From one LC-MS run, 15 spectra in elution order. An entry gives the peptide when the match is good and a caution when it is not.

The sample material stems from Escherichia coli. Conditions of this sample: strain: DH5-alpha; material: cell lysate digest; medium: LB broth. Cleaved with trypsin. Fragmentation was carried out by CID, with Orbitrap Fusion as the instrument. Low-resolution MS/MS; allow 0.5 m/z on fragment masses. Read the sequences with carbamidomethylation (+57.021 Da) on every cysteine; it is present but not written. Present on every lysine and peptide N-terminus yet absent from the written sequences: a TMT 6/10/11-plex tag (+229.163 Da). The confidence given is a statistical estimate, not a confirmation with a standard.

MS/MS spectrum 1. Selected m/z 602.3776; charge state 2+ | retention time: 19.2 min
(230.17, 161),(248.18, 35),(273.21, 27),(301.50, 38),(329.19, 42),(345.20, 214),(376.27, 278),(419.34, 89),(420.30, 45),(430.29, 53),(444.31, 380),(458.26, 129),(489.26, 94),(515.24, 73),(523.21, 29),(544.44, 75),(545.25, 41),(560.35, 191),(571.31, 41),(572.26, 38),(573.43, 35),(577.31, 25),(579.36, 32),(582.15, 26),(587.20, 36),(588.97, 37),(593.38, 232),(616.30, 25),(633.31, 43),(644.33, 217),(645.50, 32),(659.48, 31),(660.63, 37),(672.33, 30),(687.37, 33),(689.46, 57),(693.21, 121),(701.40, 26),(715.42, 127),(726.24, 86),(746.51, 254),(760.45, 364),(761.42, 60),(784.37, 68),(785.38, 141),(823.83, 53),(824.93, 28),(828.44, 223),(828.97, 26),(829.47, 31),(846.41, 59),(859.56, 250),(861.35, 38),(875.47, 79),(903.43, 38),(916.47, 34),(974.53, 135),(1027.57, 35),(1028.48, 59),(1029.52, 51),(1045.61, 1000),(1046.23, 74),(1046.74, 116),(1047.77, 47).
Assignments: 376.27 = y(1), 489.26 = y(2), 560.35 = y(3), 689.46 = y(4), 345.20 = y(4)++, 760.45 = y(5), 875.47 = y(6), 329.19 = b(1), 444.31 = b(2), 515.24 = b(3), 644.33 = b(4), 715.42 = b(5), 828.44 = b(6), 616.30 = a(4), 687.37 = a(5), 593.38 = parent-H2O++, 645.50 = b(4) 13C, 761.42 = y(5) 13C
Top hit: VDAEAIK
Estimated probability: 0.95
Share of listed intensity explained: 41%
Precursor neutral mass: 1202.741 Da

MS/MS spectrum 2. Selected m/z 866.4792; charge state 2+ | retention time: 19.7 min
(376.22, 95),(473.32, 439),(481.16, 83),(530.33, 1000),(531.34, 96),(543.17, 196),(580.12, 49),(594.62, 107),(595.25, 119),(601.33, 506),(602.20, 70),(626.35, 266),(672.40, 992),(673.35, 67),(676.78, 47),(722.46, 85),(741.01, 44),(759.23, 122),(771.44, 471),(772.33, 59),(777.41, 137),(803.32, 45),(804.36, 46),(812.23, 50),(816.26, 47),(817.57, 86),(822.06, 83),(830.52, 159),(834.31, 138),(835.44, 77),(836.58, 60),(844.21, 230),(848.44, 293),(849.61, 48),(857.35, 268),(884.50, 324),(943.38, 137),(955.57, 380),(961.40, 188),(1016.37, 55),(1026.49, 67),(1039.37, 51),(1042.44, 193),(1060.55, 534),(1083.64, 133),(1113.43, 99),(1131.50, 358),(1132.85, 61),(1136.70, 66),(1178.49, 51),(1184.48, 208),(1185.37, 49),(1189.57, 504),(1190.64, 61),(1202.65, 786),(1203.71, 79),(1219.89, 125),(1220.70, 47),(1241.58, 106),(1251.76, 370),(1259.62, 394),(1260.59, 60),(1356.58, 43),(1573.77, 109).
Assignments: no ion series assigned
Top hit: no reliable match
Precursor neutral mass: 1730.944 Da

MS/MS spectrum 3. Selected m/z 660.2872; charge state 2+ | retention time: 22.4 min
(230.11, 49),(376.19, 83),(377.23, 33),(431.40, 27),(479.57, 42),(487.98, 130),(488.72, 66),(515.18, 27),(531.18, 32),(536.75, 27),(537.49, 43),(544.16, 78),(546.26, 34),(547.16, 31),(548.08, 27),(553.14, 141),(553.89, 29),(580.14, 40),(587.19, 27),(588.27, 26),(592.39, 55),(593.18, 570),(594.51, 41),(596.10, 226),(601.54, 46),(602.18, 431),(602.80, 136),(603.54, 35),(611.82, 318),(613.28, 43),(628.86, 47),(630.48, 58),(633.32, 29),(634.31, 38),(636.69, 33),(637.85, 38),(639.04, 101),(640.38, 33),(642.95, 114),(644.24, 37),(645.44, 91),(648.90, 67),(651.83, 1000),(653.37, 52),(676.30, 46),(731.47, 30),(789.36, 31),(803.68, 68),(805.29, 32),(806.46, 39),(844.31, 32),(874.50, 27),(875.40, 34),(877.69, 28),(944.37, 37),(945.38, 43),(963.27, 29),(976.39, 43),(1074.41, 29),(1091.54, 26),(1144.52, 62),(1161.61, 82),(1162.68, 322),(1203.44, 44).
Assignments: no ion series assigned
Top hit: no reliable match
Precursor neutral mass: 1318.560 Da

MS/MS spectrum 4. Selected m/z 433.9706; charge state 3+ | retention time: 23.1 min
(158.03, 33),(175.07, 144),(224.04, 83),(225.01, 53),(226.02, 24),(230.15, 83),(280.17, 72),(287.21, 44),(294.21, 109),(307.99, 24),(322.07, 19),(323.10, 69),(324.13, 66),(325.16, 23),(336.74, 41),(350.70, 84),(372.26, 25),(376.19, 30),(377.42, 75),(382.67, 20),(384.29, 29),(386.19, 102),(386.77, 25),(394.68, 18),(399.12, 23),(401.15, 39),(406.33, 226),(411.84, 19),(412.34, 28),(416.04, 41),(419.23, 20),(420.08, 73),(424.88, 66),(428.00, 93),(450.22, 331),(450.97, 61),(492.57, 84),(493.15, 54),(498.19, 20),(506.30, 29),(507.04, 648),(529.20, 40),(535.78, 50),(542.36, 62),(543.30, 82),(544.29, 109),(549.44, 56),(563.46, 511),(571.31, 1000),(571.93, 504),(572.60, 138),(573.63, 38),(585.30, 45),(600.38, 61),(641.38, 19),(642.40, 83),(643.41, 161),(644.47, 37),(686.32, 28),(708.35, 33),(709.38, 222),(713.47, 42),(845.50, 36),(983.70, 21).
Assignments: 175.07 = y(1), 401.15 = y(3), 529.20 = y(4), 600.38 = y(5), 713.47 = y(6), 294.21 = b(1)++, 350.70 = b(2)++, 386.19 = b(3)++, 450.22 = b(4)++, 507.04 = b(5)++, 563.46 = b(6)++, 384.29 = y(3)-NH3, 428.00 = parent-H2O+++
Top hit: KLAQLLR
Estimated probability: 0.90
Share of listed intensity explained: 34%
Precursor neutral mass: 1298.890 Da

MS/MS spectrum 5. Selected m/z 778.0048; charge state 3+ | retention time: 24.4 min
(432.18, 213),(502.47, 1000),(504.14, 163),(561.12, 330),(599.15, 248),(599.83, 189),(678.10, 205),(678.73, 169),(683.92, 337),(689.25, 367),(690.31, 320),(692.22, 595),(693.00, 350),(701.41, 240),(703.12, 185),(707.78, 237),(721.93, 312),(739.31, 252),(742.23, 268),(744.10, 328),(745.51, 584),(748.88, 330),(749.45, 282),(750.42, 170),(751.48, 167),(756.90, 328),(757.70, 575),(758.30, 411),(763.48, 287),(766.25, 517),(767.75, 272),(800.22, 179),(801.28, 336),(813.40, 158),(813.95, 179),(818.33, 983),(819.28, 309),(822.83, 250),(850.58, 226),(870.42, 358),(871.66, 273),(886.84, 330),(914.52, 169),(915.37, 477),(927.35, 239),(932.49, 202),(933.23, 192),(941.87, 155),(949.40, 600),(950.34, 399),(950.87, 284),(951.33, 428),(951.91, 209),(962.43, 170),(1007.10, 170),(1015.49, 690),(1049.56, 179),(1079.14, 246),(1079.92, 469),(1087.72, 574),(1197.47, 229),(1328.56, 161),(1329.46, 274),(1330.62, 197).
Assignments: no ion series assigned
Top hit: unassigned
Precursor neutral mass: 2330.993 Da

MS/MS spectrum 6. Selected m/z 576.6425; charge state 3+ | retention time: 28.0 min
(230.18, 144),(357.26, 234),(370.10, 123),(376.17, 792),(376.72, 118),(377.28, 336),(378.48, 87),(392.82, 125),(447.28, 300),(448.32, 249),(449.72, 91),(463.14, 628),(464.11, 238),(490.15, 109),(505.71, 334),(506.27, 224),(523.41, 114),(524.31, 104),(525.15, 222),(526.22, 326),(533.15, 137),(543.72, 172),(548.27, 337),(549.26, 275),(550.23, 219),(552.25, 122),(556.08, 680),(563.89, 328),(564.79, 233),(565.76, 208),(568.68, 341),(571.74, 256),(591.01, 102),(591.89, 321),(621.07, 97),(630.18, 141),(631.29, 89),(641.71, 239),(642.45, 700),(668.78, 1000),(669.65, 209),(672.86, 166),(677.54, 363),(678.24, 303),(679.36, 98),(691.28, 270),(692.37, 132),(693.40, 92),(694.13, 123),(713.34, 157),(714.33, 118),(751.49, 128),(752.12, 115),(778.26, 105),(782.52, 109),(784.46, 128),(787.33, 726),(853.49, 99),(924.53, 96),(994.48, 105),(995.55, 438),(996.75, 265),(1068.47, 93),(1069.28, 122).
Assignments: no ion series assigned
Top hit: none found
Precursor neutral mass: 1726.906 Da

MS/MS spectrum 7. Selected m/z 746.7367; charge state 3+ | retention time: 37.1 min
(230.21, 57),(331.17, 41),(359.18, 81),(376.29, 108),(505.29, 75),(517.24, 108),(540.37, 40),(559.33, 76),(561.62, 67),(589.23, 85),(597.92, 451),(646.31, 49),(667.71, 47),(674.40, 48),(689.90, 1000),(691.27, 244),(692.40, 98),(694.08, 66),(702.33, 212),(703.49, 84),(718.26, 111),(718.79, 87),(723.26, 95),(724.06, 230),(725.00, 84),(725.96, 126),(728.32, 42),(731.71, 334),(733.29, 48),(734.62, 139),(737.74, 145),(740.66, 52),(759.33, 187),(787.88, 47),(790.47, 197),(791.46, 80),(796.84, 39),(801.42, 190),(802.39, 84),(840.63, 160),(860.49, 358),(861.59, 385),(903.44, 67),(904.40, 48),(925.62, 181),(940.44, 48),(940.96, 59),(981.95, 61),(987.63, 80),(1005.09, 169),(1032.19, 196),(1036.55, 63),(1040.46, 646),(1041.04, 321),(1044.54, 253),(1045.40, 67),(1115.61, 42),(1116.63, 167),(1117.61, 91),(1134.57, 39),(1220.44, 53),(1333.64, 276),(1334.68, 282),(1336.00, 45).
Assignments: no ion series assigned
Top hit: no reliable match
Precursor neutral mass: 2237.188 Da

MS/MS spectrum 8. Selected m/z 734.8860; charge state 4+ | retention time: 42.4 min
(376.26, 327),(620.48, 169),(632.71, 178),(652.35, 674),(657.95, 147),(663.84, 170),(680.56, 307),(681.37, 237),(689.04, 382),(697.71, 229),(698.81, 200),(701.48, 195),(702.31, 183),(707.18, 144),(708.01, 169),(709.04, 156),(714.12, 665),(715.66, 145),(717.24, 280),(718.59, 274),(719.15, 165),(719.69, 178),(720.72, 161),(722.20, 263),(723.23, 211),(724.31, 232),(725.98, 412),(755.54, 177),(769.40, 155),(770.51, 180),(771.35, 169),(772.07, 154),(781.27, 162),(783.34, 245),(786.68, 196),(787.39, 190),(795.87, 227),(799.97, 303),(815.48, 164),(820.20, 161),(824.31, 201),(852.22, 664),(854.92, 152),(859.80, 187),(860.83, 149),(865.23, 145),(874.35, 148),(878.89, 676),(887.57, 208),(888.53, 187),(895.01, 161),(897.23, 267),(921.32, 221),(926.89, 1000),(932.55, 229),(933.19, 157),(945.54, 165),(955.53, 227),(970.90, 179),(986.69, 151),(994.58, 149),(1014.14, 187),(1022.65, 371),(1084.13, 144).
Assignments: no ion series assigned
Top hit: unknown
Precursor neutral mass: 2935.515 Da

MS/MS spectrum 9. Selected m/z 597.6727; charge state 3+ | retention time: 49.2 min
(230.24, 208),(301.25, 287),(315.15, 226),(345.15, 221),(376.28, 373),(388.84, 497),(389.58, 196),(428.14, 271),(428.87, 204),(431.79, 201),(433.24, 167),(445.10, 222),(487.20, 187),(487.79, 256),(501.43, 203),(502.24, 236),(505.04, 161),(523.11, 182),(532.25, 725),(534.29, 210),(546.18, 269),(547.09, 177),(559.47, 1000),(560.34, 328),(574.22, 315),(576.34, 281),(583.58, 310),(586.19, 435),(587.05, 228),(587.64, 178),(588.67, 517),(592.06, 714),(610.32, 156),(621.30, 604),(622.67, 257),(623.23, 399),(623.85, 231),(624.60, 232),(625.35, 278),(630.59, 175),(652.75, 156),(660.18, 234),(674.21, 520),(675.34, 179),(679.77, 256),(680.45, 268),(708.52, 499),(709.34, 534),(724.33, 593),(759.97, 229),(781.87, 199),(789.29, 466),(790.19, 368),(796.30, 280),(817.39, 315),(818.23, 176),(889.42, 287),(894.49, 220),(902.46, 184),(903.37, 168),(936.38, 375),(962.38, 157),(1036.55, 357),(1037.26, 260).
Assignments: 345.15 = y(3), 674.21 = y(6), 789.29 = y(7), 902.46 = y(8), 315.15 = b(4)++, 388.84 = b(5)++, 889.42 = b(6), 445.10 = b(6)++, 502.24 = b(7)++, 559.47 = b(8)++, 724.33 = b(11)++, 675.34 = y(6) 13C
Top hit: RGGEFIIDTVEAVR
Estimated probability: 0.75
Precursor neutral mass: 1789.996 Da

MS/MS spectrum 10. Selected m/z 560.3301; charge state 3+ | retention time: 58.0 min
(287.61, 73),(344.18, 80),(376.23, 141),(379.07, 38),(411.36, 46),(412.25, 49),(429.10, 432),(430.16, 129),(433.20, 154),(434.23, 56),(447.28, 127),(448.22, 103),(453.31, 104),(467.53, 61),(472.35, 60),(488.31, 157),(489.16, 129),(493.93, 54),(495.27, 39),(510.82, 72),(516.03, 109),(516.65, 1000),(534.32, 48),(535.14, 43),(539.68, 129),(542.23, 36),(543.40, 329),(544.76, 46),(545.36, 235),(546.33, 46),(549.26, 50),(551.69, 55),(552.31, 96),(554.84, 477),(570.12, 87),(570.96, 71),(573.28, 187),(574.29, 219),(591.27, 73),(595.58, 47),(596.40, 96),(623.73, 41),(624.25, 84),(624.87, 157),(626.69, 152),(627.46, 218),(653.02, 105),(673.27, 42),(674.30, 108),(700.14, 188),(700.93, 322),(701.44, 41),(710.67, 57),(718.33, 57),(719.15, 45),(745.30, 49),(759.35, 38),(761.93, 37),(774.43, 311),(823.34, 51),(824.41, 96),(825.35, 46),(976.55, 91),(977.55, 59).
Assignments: no ion series assigned
Top hit: unidentified
Precursor neutral mass: 1677.968 Da

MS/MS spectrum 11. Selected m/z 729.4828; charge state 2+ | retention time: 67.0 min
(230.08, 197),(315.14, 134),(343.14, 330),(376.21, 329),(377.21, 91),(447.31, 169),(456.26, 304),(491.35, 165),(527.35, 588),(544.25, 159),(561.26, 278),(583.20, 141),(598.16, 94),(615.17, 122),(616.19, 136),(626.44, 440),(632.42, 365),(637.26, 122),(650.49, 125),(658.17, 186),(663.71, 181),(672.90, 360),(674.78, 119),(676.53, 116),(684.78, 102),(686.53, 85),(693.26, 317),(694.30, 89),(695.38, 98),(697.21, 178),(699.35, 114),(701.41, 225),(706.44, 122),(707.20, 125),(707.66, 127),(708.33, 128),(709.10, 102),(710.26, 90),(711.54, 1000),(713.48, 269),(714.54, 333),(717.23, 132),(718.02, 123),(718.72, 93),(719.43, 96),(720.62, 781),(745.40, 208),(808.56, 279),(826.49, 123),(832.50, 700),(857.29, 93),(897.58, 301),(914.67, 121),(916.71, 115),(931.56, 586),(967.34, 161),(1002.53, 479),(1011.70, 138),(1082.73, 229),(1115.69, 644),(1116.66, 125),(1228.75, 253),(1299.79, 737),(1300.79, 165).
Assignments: 376.21 = y(1), 832.50 = y(5), 931.56 = y(6), 1002.53 = y(7), 1115.69 = y(8), 343.14 = b(1), 456.26 = b(2), 527.35 = b(3), 626.44 = b(4), 1082.73 = b(8), 701.41 = y(4)-NH3, 315.14 = a(1), 720.62 = parent-H2O++, 377.21 = y(1) 13C, 1116.66 = y(8) 13C
Top hit: LIAVNRVSK
Estimated probability: 0.80
Precursor neutral mass: 1456.951 Da

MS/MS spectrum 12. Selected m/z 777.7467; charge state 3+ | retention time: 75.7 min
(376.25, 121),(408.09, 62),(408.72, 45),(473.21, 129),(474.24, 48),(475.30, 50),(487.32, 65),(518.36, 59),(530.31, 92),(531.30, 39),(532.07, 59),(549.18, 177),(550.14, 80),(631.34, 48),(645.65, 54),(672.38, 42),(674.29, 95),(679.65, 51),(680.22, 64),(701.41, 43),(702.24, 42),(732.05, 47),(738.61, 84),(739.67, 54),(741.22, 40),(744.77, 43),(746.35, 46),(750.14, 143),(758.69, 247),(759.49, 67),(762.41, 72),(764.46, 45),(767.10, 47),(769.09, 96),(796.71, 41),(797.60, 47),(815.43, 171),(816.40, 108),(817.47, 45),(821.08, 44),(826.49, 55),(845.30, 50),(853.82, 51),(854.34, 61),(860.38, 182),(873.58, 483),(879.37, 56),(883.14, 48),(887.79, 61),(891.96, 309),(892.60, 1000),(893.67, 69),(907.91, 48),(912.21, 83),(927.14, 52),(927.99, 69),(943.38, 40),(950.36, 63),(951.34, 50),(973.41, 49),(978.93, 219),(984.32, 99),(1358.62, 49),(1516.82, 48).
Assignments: 376.25 = y(1), 1358.62 = y(10), 1516.82 = y(12), 758.69 = y(12)++, 973.41 = b(7), 978.93 = b(16)++, 750.14 = y(12)-H2O++, 891.96 = y(15)-H2O++, 854.34 = b(6)-H2O, 674.29 = a(4), 815.43 = b(5) or y(13)++
Top hit: DWNGLGTSVMEVSHRGK
Estimated probability: 0.25
Precursor neutral mass: 2330.218 Da

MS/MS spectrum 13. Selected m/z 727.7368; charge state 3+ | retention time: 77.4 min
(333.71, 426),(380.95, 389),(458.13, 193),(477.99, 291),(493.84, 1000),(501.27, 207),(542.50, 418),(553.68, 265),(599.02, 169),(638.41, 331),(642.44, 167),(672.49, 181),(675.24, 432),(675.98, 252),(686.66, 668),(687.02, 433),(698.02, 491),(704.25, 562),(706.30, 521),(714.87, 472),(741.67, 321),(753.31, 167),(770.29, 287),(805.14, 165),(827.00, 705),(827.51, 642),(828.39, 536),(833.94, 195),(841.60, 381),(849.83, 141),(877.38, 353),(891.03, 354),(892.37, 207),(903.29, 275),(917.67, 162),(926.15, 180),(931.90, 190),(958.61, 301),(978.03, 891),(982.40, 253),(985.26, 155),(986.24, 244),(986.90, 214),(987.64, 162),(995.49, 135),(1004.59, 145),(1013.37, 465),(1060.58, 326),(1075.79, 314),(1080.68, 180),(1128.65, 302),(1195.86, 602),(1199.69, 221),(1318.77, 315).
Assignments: no ion series assigned
Top hit: unknown
Precursor neutral mass: 2180.189 Da

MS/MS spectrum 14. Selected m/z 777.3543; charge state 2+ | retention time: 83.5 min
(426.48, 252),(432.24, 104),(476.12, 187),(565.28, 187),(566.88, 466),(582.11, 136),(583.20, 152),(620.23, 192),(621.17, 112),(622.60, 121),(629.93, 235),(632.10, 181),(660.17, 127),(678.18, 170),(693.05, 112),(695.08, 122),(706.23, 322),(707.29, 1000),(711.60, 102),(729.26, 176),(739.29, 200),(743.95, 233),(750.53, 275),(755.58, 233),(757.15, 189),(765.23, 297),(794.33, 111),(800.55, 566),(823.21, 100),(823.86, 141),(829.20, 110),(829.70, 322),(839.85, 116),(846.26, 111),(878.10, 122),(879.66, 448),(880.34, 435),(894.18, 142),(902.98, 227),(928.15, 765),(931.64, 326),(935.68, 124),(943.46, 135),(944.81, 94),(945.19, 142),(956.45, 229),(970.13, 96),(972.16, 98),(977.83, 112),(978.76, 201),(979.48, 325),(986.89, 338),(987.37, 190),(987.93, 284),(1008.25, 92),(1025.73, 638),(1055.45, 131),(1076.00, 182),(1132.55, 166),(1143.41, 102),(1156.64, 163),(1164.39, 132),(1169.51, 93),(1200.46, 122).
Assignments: no ion series assigned
Top hit: no confident match
Precursor neutral mass: 1552.694 Da

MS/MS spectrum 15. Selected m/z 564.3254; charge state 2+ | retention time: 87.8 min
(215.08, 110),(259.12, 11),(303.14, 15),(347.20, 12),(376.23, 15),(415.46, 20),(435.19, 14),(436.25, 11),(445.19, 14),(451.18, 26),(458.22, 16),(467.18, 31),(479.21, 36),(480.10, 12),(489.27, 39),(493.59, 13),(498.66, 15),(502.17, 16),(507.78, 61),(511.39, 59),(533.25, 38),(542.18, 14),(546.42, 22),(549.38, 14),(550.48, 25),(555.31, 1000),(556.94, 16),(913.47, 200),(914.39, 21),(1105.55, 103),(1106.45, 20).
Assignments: no ion series assigned
Top hit: unassigned
Precursor neutral mass: 1126.636 Da